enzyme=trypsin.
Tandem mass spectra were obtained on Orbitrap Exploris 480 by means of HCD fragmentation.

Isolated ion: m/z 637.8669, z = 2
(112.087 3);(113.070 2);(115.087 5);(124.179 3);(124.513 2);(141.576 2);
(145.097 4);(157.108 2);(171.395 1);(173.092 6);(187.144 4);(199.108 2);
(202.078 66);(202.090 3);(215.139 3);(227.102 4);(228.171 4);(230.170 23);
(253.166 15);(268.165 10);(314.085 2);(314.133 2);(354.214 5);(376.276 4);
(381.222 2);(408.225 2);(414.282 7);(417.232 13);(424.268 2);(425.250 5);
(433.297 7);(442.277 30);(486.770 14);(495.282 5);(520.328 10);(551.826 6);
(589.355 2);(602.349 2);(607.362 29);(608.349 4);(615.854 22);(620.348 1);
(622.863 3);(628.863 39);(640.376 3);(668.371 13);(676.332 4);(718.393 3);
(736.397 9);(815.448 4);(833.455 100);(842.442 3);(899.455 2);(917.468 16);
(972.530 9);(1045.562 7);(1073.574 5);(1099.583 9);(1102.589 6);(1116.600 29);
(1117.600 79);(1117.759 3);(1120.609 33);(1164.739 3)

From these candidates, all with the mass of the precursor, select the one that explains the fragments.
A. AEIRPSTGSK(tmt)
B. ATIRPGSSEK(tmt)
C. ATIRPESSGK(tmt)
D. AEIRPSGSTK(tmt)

Selected: C, ATIRPESSGK(tmt). Counting the matched b and y ions gives 4 for A, 10 for B, 15 for C and 3 for D.

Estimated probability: 99%
Annotation: imm R-NH3 (112.087), a2 (145.097), b2 (173.092), TI-CO internal (187.144), PE-CO internal (199.108), TI internal (215.139), PE internal (227.102), tag ion (230.170), b3-H2O (268.165), PES internal (314.133), y1 (376.276), y6-H2O(2+) (408.225), a4 (414.282), y6(2+) (417.232), b4-H2O (424.268), b4-NH3 (425.250), y2 (433.297), b4 (442.277), y7-NH3(2+) (486.770), y7(2+) (495.282), y3 (520.328), y8(2+) (551.826), y4-H2O (589.355), y9(2+) (602.349), y4 (607.362), prec-H2O(2+) (628.863), a6 (640.376), b6 (668.371), y5-H2O (718.393), y5 (736.397), y6-H2O (815.448), y6 (833.455), b8 (842.442), b9 (899.455), y7-NH3 (972.530)